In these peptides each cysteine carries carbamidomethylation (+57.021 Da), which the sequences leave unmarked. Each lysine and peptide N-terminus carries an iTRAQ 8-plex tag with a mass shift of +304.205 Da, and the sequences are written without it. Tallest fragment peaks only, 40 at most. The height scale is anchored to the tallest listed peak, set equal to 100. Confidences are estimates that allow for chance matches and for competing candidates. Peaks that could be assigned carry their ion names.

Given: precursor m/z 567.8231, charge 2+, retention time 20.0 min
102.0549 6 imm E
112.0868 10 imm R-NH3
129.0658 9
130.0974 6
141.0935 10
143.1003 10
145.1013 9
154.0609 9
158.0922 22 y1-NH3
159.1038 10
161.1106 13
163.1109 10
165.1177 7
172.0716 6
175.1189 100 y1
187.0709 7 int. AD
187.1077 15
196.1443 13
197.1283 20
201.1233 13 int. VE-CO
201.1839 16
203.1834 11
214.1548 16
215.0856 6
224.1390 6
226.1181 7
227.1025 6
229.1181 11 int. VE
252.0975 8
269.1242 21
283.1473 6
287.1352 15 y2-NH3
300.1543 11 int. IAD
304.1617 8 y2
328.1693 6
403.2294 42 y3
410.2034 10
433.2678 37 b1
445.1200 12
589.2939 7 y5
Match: QIADVER - 99%
Modified residues: only the fixed ones; Matched intensity: 51%; From protein: Protein diaphanous homolog 1 (Diaph1, F1M775)

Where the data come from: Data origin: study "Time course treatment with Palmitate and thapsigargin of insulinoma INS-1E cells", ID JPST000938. organism=Rattus rattus. The sample: material: INS-1E insulinoma cells; strain: INS-1E. Proteins were proteolysed with trypsin. Fragmentation by HCD; spectra measured on LTQ Orbitrap Velos.